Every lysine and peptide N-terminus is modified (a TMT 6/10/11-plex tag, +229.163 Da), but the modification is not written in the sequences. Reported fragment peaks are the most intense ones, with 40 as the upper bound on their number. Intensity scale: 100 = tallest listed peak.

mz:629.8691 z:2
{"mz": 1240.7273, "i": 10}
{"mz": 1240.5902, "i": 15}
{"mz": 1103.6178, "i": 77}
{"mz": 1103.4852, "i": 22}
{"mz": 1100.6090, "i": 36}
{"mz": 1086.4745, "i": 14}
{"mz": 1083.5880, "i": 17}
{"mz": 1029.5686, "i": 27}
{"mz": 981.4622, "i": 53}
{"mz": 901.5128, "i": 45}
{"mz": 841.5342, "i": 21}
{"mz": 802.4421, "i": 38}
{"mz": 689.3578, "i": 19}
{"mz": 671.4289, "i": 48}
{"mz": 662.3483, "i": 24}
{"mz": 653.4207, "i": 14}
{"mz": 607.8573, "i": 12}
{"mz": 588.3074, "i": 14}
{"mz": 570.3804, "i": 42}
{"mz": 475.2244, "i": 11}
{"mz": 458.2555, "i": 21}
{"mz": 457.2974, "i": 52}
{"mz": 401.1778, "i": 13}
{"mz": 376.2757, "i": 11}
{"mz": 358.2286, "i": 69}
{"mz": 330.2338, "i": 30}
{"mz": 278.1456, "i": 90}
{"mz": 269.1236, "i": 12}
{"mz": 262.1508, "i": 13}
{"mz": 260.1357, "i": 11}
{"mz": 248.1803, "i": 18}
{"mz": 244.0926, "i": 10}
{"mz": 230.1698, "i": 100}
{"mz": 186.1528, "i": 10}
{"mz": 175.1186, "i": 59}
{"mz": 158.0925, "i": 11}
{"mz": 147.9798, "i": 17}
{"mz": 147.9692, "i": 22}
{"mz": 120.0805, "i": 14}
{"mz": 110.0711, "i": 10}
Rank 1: QVITIGNER (0.50) / QVITLGNER (0.50)
Assignments (best match):
- y1-NH3, 158.0925
- y1, 175.1186
- whole tag, 230.1698
- NE internal, 244.0926
- a1, 330.2338
- b1, 358.2286
- y3-NH3, 401.1778
- b2, 457.2974
- y4, 475.2244
- b3, 570.3804
- y5, 588.3074
- b4-H2O, 653.4207
- b4, 671.4289
- y6, 689.3578
- y7, 802.4421
- b6, 841.5342
- y8, 901.5128

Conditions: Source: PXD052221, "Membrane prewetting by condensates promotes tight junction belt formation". Sample origin: Canis lupus familiaris. Conditions of this sample: strain: MDCK-II. For digestion, trypsin was used. Instrument used: Orbitrap Fusion Lumos.